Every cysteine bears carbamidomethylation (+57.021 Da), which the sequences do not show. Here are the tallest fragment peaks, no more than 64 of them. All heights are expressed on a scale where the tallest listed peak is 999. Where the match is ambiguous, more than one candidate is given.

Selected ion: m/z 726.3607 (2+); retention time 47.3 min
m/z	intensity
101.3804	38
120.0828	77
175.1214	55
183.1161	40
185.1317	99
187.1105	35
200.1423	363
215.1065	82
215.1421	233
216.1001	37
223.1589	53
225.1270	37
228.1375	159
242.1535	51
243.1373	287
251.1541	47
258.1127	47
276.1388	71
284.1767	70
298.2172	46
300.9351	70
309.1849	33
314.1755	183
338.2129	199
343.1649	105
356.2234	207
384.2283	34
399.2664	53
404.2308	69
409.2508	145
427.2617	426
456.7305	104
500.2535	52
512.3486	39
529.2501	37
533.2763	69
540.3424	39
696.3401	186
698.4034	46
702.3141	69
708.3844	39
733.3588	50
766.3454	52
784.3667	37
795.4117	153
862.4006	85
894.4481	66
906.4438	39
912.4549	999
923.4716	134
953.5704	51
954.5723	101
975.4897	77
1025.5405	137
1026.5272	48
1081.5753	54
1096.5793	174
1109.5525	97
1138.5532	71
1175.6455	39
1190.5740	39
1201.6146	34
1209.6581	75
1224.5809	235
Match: NIDWQVYEASAR, 99%
Molecular formula: C64H94N18O21; Calculated mass: 1450.6841 Da; Precursor error: +15.7 ppm; Share of listed intensity explained: 24%; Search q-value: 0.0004; From protein: Coproporphyrinogen III oxidase (hemG, A0A1D2L3L6); Protein positions: 26-37; Organism: Brochothrix thermosphacta; Precursor neutral mass: 1450.707 Da
Annotation: 175.12 -> y1; 404.23 -> y4; 533.28 -> y5; 696.34 -> y6; 795.41 -> y7; 923.47 -> y8; 1109.55 -> y9; 1224.58 -> y10; 228.14 -> b2; 343.16 -> b3; 529.25 -> b4; 906.44 -> y8-NH3; 200.14 -> a2
Another precursor seems to contribute: EIIALPISDSEHK (2+), giving 243.14 -> b2; 284.18 -> y2; 356.22 -> b3; 427.26 -> b4; 500.25 -> y4; 702.31 -> y6; 912.45 -> y8; 1025.54 -> y9; 1096.58 -> y10; 1209.66 -> y11

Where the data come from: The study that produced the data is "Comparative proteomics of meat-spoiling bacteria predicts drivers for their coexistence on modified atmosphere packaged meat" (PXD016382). Recorded for this sample: material: bacterial cells; medium: meat simulation medium; time: exponential growth phase. Digest: trypsin. Fragmentation by HCD; spectra measured on Q Exactive HF-X.